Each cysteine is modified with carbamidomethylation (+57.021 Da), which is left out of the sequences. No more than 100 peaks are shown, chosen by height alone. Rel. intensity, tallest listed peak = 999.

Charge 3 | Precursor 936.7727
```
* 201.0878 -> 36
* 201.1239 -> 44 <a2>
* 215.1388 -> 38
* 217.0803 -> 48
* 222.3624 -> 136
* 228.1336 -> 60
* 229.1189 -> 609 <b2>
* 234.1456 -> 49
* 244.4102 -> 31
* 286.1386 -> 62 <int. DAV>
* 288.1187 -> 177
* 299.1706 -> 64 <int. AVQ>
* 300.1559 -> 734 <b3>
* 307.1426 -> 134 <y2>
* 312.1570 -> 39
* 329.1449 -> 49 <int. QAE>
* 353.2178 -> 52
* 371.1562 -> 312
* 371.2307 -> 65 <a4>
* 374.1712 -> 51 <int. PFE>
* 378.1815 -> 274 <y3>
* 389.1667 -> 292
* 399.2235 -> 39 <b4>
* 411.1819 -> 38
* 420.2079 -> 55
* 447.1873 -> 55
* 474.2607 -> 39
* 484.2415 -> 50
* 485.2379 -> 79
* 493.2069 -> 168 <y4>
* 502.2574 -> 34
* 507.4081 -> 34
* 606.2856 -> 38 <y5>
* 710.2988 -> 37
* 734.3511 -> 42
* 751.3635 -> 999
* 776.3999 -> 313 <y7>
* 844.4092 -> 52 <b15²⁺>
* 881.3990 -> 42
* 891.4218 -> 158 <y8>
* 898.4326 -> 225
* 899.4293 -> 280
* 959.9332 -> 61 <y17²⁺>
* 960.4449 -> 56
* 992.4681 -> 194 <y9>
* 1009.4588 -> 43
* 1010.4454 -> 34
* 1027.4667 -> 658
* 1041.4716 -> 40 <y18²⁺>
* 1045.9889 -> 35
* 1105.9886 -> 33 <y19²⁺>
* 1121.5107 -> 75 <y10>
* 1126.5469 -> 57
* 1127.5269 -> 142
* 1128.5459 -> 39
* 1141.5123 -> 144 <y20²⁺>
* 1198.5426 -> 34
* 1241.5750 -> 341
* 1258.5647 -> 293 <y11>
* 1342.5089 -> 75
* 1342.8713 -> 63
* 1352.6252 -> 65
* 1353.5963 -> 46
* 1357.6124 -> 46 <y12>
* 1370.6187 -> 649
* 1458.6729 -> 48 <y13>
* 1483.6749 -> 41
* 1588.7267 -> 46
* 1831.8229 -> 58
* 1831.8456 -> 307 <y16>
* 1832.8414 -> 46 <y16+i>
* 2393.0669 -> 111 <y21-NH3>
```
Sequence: IDAVQAEYSPFETVHETN(+0.98)GLIDACK, 0.99
Modifications: deamidation on N18; Formula: C122H186N30O44S; Monoisotopic mass: 2807.2960 Da; Precursor mass error: +0.1 ppm; Measured neutral mass: 2807.296 Da; Stretches of unproven order: I1-D2, P10-E12, G19-L20, C24-K25

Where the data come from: In terms of species, the sample is from Verticillium dahliae JR2. Sample details: strain: JR2; material: mycelium; medium: potato dextrose medium; time: 72 h growth; extract: GFP-Trap affinity pull-down. Protease for the digest: trypsin. Instrument: Q Exactive HF. Multiply charged fragments may be listed at their singly charged m/z, since the data were charge-deconvoluted.